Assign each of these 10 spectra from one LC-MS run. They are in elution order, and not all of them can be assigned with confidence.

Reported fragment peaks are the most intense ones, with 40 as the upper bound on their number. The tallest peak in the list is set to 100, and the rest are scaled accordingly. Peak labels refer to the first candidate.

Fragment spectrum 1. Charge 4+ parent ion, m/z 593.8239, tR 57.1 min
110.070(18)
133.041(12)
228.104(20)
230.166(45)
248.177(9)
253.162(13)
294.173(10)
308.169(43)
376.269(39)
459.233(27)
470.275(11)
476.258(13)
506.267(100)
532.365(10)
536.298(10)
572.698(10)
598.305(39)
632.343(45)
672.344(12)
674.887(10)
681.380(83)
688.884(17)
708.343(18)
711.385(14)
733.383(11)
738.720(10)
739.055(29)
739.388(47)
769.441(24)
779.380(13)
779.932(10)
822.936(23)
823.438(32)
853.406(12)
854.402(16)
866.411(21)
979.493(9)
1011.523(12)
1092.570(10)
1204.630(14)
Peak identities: 376.27 is y1 +K(+229.16), 536.30 is y2 +C(+57.02), 708.34 is y4 +N(+0.98)G, 779.38 is y5 +A, 866.41 is y6 +S, 979.49 is y7 +I, 1092.57 is y8 +I, 681.38 is y10(2+) +LR, 822.94 is y13(2+) +PAD, 459.23 is b3 +(+229.16)-GGD, 308.17 is b4(2+) +R, 1011.52 is b8, 506.27 is b8(2+), 598.31 is b4-NH3, 711.39 is b5-NH3, 632.34 is b10-NH3(2+), 688.88 is b11-NH3(2+), 133.04 is immonium C(cam), 230.17 is whole tag, 823.44 is y13(2+) M+1
Likeliest peptide: (+229.16)-GGDRIPADLRIISAN(+0.98)GC(+57.02)K(+229.16) - 95%
Theoretical neutral mass: 2371.3048 Da
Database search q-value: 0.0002
Species: Mus musculus
Neutral mass: 2371.266 Da
Residues whose order the peaks leave open: G1-D3, P6-D8, L9-R10, N15-G16

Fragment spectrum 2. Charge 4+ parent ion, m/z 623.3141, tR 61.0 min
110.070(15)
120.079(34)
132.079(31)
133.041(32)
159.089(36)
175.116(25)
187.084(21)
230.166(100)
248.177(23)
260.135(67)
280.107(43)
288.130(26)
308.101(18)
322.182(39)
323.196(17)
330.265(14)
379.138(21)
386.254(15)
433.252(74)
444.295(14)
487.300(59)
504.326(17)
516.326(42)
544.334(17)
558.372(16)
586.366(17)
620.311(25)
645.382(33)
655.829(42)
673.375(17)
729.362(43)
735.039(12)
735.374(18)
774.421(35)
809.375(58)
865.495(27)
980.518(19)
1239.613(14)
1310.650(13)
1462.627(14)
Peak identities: 175.12 is y1 +R, 322.18 is y2 +F, 865.50 is y5 +GK(+229.16)E, 433.25 is y5(2+), 980.52 is y6 +D, 1239.61 is y8 +C(+57.02)V, 620.31 is y8(2+), 1310.65 is y9 +A, 655.83 is y9(2+), 729.36 is y10(2+) +F, 809.38 is y11(2+) +C(+57.02), 735.04 is y14(3+) +K(+229.16)EV, 288.13 is b2 +TW, 645.38 is b3 +K(+229.16), 323.20 is b3(2+), 774.42 is b4 +E, 260.14 is a2, 280.11 is internal C(+57.02)F-CO, 308.10 is internal C(+57.02)F, 379.14 is internal C(+57.02)FA, 487.30 is internal K(+229.16)E, 544.33 is internal WK(+229.16), 586.37 is internal K(+229.16)EV, 673.38 is internal WK(+229.16)E, 120.08 is immonium F, 133.04 is immonium C(cam), 159.09 is immonium W, 230.17 is whole tag, 735.37 is y14(3+) M+1
Likeliest peptide: TWK(+229.16)EVC(+57.02)FAC(+57.02)VDGK(+229.16)EFR - 99%
Theoretical neutral mass: 2489.2601 Da
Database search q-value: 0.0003
Neutral mass: 2489.227 Da
Residues whose order the peaks leave open: T1-W2, C9-V10, G12-E14

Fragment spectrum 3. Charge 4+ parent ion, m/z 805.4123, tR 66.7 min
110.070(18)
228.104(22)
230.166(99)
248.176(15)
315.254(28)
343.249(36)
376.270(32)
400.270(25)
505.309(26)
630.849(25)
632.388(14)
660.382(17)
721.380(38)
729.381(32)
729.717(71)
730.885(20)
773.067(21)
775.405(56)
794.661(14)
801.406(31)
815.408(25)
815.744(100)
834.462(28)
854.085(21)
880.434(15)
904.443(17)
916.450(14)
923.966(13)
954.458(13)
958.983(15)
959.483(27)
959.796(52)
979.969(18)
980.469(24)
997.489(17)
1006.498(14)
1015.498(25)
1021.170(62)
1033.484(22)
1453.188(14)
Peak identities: 376.27 is y1 +K(+229.16), 505.31 is y2 +E, 721.38 is y4 +SE, 834.46 is y5 +L, 630.85 is y9(2+), 730.89 is y11(2+) +AE, 958.98 is y15(2+), 729.38 is y17(3+) +LR, 815.41 is y19(3+) +EE, 343.25 is b1 +(+229.16)-L, 400.27 is b2 +G, 660.38 is b4 +PY, 775.41 is b5 +N(+0.98), 904.44 is b6 +E, 1033.48 is b7 +E, 979.97 is b15(2+), 1015.50 is b16(2+) +A, 315.25 is a1, 632.39 is a4, 230.17 is whole tag, 729.72 is y17(3+) M+1, 959.48 is y15(2+) M+1, 980.47 is b15(2+) M+1
Likeliest peptide: (+229.16)-LGPYN(+0.98)EELRAQQEAEAAQRLSEEK(+229.16) - 99%
Theoretical neutral mass: 3217.6621 Da
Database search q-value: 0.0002
Species: Mus musculus
Neutral mass: 3217.620 Da
Residues whose order the peaks leave open: P3-Y4, L8-R9, A10-E13, A14-E15, A17-R19, S21-E22

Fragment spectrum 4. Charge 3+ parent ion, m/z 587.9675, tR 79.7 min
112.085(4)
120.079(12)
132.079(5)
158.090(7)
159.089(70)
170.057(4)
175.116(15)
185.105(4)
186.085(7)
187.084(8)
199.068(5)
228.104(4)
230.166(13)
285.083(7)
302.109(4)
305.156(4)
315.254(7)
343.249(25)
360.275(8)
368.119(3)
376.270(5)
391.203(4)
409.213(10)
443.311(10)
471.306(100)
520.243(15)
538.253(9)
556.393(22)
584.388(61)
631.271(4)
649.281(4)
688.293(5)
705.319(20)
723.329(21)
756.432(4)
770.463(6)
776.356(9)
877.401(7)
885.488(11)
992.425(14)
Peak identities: none
Likeliest peptide: unidentified
Neutral mass: 1760.881 Da

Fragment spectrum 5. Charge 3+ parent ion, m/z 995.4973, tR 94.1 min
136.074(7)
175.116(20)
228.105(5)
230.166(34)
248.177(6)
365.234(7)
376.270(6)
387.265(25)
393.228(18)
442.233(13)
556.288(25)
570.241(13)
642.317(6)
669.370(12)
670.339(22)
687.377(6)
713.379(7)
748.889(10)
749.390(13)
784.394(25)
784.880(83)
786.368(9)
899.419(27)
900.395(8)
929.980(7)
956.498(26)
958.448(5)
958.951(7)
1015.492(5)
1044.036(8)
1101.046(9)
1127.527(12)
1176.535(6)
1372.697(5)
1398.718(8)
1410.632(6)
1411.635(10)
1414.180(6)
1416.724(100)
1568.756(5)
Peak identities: 175.12 is y1 +R, 387.27 is y3 +VL, 956.50 is y8, 1416.72 is y12, 1101.05 is y19(2+), 393.23 is b1 +(+229.16)-Y, 556.29 is b2 +Y, 669.37 is b3 +L, 784.39 is b4 +N(+0.98), 899.42 is b5 +D, 1127.53 is b7 +LD, 642.32 is b8(2+) +R, 1568.76 is b11 +VAD, 784.88 is b11(2+), 958.45 is b14(2+) +PSY, 1398.72 is y12-H2O, 365.23 is a1, 442.23 is internal DRVA, 570.24 is internal PTQQD, 136.07 is immonium Y, 230.17 is whole tag, 958.95 is b14(2+) M+1
Likeliest peptide: (+229.16)-YYLN(+0.98)DLDRVADPSYLPTQQDVLR - 99%
Theoretical neutral mass: 2983.5130 Da
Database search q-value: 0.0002
Species: Mus musculus
Neutral mass: 2983.470 Da
Residues whose order the peaks leave open: L6-D7, V9-D11, P12-Y14, P16-D20, V21-L22

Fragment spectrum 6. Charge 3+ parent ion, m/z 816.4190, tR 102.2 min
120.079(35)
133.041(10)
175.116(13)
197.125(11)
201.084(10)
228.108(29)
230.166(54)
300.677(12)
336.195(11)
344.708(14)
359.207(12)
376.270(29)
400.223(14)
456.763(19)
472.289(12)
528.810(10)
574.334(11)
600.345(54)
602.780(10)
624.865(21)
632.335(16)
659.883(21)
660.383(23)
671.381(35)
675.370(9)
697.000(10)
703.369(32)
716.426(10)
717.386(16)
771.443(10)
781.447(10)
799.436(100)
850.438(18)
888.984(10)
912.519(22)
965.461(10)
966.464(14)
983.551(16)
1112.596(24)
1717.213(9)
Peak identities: 376.27 is y1 +K(+229.16), 574.33 is y3 +S(-18.01)E, 703.37 is y4 +E, 850.44 is y5 +F, 965.46 is y6 +D, 359.21 is b1 +(+229.16)-E, 472.29 is b2 +L, 600.35 is b3 +Q, 671.38 is b4 +A, 799.44 is b5 +Q, 912.52 is b6 +I, 983.55 is b7 +A, 1112.60 is b8 +E, 602.78 is y8-H2O(2+), 771.44 is a5, 201.08 is internal AE, 120.08 is immonium F, 230.17 is whole tag
Likeliest peptide: (+229.16)-ELQAQIAELQEDFES(-18.01)EK(+229.16) - 70% or (+229.16)-ELQAQIAELQEDFESE(-18.01)K(+229.16) - 20% or something else - 10%
The fragments leave the site open.
Species: Mus musculus
Neutral mass: 2446.235 Da

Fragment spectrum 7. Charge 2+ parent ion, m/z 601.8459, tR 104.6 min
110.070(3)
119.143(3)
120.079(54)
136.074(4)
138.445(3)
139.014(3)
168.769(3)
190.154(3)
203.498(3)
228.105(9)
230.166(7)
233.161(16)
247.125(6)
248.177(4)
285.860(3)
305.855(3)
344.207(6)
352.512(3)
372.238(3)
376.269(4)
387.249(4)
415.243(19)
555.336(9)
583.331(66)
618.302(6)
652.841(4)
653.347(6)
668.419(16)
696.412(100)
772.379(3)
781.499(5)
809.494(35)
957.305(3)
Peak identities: 247.13 is y2 +ID, 344.21 is b1 +(+229.16)-N, 415.24 is b2 +A, 583.33 is b4 +PA, 696.41 is b5 +I, 809.49 is b6 +I, 387.25 is a2, 555.34 is a4, 668.42 is a5, 781.50 is a6, 120.08 is immonium F, 230.17 is whole tag
Likeliest peptide: (+229.16)-NAPAIIFID - 99%
Theoretical neutral mass: 1201.6910 Da
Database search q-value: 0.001
Neutral mass: 1201.677 Da
Termini: one end was not made by the enzyme
Residues whose order the peaks leave open: P3-A4, I8-D9

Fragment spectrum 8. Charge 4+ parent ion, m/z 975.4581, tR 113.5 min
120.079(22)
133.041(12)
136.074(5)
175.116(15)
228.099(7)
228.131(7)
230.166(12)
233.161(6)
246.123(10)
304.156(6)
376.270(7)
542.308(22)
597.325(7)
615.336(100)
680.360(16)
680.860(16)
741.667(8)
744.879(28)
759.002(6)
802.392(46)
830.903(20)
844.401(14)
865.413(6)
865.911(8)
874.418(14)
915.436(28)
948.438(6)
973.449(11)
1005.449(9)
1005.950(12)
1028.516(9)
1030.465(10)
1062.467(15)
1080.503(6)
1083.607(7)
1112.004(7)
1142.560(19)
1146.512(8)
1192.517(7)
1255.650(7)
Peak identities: 175.12 is y1 +R, 304.16 is y2 +E, 615.34 is y5 +PTI, 844.40 is y7 +ND, 915.44 is y8 +A, 1028.52 is y9 +L, 1142.56 is y10 +N, 1255.65 is y11 +L, 1083.61 is b5, 542.31 is b5(2+), 680.36 is b7(2+) +FE, 744.88 is b8(2+) +E, 802.39 is b9(2+) +N(+0.98), 830.90 is b10(2+) +G, 874.42 is b11(2+) +S, 1005.45 is b13(2+) +M(+15.99)D, 1062.47 is b14(2+) +N, 1112.00 is b15(2+) +V, 597.33 is y5-H2O, 865.41 is b11-H2O(2+), 865.91 is b11-NH3(2+), 228.13 is internal LN, 120.08 is immonium F, 133.04 is immonium C(cam), 230.17 is whole tag, 680.86 is b7(2+) M+1, 1005.95 is b13(2+) M+1
Likeliest peptide: (+229.16)-FFK(+229.16)SDFEEN(+0.98)GSM(+15.99)DNVC(+57.02)LFLNLANDPTIER with an M+1 precursor - 85% or something else - 15%
Theoretical neutral mass: 3896.8643 Da
Species: Mus musculus
Neutral mass: 3897.803 Da (M+1 peak)
Residues whose order the peaks leave open: F1-D5, F6-E7, M12-D13, C16-F18, N23-D24, P25-I27

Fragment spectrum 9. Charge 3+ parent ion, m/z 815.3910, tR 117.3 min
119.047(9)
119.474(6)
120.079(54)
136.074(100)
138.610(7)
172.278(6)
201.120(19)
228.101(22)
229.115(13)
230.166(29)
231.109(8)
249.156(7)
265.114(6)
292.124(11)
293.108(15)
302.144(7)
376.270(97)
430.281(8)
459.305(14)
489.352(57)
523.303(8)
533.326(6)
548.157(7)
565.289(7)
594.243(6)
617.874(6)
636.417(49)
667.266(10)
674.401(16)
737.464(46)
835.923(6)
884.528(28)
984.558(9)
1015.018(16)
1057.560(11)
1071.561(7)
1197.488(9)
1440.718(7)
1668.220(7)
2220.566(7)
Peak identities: 376.27 is y1 +K(+229.16), 489.35 is y2 +L, 636.42 is y3 +F, 737.46 is y4 +T, 884.53 is y5 +F, 229.12 is b2 +DL, 667.27 is b5 +YQM(+15.99), 1197.49 is b10, 201.12 is a2, 265.11 is internal YE-CO, 292.12 is internal YQ, 293.11 is internal YE, 120.08 is immonium F, 136.07 is immonium Y, 230.17 is whole tag
Likeliest peptide: DLYQM(+15.99)SDSQLYEAFTFLK(+229.16) - 90%
Theoretical neutral mass: 2443.1820 Da
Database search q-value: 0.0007
Species: Mus musculus
Neutral mass: 2443.151 Da
Residues whose order the peaks leave open: D1-L2, Y3-M5, S6-L10, Y11-A13

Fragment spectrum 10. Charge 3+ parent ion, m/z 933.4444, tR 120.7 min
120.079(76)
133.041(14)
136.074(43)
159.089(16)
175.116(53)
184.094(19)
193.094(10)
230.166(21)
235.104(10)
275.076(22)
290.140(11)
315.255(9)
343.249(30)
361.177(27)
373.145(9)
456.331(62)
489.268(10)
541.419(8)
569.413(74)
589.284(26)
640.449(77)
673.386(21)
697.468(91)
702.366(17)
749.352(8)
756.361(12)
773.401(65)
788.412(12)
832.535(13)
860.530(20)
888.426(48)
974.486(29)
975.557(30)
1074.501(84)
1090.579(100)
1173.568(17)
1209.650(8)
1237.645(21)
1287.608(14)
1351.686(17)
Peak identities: 175.12 is y1 +R, 290.14 is y2 +D, 361.18 is y3 +A, 589.28 is y4 +K(+100.02), 702.37 is y5 +L, 773.40 is y6 +A, 888.43 is y7 +D, 1074.50 is y8 +W, 1173.57 is y9 +V, 1287.61 is y10 +N, 343.25 is b1 +(+229.16)-L, 456.33 is b2 +L, 569.41 is b3 +L, 640.45 is b4 +A, 697.47 is b5 +G, 860.53 is b6 +Y, 975.56 is b7 +D, 1090.58 is b8 +D, 1237.65 is b9 +F, 1351.69 is b10 +N, 315.26 is a1, 541.42 is a3, 832.54 is a6, 1209.65 is a9, 275.08 is internal NC(+57.02), 373.15 is internal WDA, 120.08 is immonium F, 133.04 is immonium C(cam), 136.07 is immonium Y, 159.09 is immonium W, 230.17 is whole tag
Likeliest peptide: (+229.16)-LLLAGYDDFNC(+57.02)NVWDALK(+100.02)ADR - 90%
Theoretical neutral mass: 2797.3584 Da
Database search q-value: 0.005
Species: Mus musculus
Neutral mass: 2797.311 Da
Residues whose order the peaks leave open: none

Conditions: Sample origin: Mus musculus. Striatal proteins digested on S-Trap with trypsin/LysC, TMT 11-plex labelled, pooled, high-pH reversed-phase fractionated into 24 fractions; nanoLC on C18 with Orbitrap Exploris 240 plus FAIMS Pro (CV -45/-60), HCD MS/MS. Recorded for this sample: run type: fraction series; material: striatum; mixed conditions: vehicle + L-dopa and sitagliptin + L-dopa; fraction: fraction 05. Protein cleavage by trypsin. Spectra were recorded on Orbitrap Exploris 240 using HCD fragmentation.